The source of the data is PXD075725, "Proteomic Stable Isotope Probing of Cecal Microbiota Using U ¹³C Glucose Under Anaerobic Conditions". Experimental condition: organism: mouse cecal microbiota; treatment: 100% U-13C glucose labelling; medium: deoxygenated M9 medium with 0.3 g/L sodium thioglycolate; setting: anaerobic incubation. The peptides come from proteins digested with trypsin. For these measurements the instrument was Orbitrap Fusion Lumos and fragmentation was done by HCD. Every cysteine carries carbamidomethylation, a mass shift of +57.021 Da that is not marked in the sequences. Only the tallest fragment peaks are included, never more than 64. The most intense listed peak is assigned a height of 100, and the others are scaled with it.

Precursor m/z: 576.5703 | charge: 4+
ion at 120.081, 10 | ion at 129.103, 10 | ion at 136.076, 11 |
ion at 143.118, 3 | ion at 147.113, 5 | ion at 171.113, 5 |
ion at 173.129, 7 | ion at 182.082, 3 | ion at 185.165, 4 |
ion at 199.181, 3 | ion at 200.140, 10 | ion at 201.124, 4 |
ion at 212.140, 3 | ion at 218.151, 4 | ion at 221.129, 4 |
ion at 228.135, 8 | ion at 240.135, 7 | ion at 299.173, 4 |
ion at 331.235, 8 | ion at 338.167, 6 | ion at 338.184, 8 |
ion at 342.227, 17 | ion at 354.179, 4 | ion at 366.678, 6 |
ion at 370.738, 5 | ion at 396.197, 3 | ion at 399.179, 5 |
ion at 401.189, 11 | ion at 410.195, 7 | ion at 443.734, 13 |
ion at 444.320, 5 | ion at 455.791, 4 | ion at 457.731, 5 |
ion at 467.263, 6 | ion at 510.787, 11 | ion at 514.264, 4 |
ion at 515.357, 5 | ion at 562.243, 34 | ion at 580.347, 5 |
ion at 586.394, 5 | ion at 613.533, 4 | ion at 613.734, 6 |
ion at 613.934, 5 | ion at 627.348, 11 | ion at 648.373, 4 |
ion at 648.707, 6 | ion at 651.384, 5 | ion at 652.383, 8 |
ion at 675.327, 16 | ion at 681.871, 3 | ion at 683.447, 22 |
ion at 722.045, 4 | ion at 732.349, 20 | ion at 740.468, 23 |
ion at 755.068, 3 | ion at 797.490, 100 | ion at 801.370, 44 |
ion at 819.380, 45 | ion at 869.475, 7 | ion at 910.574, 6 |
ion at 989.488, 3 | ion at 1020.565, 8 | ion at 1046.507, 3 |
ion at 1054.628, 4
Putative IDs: {"LRDEIIEMGIIPPIKDWHK": 0.90}
PTMs: none
Precursor error: +0.6 ppm
Intensity explained: 10%
Backbone bonds with an ion: 6 of 18
Measured neutral mass: 2302.252 Da
Ions assigned:
129.103,y1-H2O
147.113,y1
510.787,y8^2
514.264,b4
627.348,b5
652.383,y11^2
869.475,b7
1020.565,y8
Apparently also in the isolation window: HGGFYLGSIGGPAAILAK/3 at m/z 576.99, with y2 218.151, y3 331.235, b4 399.179, y4 444.320, y5 515.357, b5 562.243, y6 586.394, b6 675.327, y7 683.447, b7 732.349, y8 740.468, y9 797.490, b8 819.380, y10 910.574, b10 989.488, b11 1046.507, y12 1054.628